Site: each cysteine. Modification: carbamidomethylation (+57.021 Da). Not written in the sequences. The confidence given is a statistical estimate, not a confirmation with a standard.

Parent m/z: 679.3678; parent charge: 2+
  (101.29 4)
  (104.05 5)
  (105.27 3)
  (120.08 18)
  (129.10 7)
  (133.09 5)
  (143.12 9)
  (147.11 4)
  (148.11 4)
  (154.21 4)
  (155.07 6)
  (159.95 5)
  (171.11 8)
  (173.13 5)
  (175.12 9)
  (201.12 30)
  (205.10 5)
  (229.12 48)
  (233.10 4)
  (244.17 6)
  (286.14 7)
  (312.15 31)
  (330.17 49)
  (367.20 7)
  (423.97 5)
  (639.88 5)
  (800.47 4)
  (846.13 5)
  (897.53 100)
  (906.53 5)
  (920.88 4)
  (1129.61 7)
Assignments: 175.12 is y1 +R, 800.47 is y7, 897.53 is y8 +P, 1129.61 is y10 +TM, 229.12 is b2 +VE, 330.17 is b3 +T, 312.15 is b3-18, 201.12 is a2, 143.12 is int GL-28, 171.11 is int GL, 205.10 is int TM-28, 233.10 is int TM, 104.05 is imm M
Best candidate: VETMPGLGWVLR, probability 0.90
PTMs: none | Molecular formula: C62H100N16O16S | Calculated mass: 1356.7224 Da | Error: -1.0 ppm | Share of listed intensity explained: 74% | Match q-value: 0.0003 | Measured neutral mass: 1356.721 Da

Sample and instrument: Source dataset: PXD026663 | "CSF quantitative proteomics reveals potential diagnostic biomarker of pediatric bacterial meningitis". The sample under study is from Homo sapiens. Sample conditions: material: cerebrospinal fluid. The peptides come from proteins digested with trypsin. Instrument for these spectra: Q Exactive. Multiply charged fragments may be listed at their singly charged m/z, since the data were charge-deconvoluted.